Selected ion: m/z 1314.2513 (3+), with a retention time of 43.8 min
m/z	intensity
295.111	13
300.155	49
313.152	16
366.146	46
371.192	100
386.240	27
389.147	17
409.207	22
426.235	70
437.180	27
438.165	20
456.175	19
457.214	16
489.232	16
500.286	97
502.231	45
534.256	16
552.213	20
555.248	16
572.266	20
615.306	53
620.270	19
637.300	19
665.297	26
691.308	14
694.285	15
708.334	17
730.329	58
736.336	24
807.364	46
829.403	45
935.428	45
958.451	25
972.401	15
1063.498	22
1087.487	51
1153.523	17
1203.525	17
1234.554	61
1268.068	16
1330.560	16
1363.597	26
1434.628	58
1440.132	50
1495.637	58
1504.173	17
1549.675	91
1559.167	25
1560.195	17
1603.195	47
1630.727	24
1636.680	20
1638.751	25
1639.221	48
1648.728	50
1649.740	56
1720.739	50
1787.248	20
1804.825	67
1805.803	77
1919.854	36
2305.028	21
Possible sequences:
  LGEAMYAAQQGSAEGGDAKADDGVVDAEFEEVDDNKPAA (0.99)
PTMs: none; Explained intensity: 66%; Bond coverage: 23 of 38; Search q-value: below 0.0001; Protein's organism: Caulobacter vibrioides
Fragment assignments: 386.24 (y4), 500.29 (y5), 615.31 (y6), 730.33 (y7), 829.40 (y8), 958.45 (y9), 1087.49 (y10), 1234.55 (y11), 1363.60 (y12), 1434.63 (y13), 1549.68 (y14), 1648.73 (y15), 1804.83 (y17), 1919.85 (y18), 2305.03 (y22), 1603.20 (y32 2+), 1638.75 (y33 2+), 300.16 (b3), 371.19 (b4), 502.23 (b5), 665.30 (b6), 736.34 (b7), 807.36 (b8), 935.43 (b9), 1063.50 (b10), 1636.68 (b17), 1630.73 (y15-H2O), 1559.17 (y31-NH3 2+), 637.30 (a6), 708.33 (a7), 295.11 (int MY), 366.15 (int AMY), 389.15 (int GEAM), 1649.74 (y15 13C)

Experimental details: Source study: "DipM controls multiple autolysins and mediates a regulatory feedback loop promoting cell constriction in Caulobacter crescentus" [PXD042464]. Origin (species): Caulobacter vibrioides. Recorded for this sample: strain: NA1000 derivative; material: cells; extract: anti-FLAG co-immunoprecipitation after formaldehyde crosslinking. Peptides were produced with trypsin as the protease. Spectra from Q Exactive Plus, fragmentation method HCD.